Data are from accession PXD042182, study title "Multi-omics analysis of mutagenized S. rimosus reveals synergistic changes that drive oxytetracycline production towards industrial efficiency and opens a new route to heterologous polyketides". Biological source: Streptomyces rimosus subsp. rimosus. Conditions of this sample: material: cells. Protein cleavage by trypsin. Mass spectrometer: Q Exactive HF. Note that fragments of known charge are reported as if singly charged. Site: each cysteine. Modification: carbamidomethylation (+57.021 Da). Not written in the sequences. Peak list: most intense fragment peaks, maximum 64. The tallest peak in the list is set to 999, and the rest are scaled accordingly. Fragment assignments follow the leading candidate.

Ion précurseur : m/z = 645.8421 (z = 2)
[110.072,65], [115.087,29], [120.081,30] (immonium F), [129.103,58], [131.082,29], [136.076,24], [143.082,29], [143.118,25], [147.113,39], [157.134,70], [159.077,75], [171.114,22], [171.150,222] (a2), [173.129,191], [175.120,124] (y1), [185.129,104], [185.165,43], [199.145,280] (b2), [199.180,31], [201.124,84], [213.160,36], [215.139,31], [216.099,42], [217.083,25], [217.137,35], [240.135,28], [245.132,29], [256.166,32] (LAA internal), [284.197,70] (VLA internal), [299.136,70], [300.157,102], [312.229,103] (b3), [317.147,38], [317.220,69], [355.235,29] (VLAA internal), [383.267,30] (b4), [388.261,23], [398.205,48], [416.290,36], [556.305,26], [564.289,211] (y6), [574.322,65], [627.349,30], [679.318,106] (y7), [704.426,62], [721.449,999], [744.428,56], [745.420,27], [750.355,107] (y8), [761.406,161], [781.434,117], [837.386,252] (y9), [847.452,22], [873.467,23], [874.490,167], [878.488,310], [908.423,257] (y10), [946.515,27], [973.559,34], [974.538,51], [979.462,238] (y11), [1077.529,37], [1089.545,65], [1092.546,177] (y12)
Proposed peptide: VVLAASADGGAFGR
Confidence: 0.99
Not ruled out: -
Modifications: none
Chemical formula: C56H91N17O18
Theoretical neutral mass: 1289.6728 Da
Mass error: -2.4 ppm
Explained intensity: 37%
Source protein: General stress protein 16U (yceD13, A0ABY3ZC55)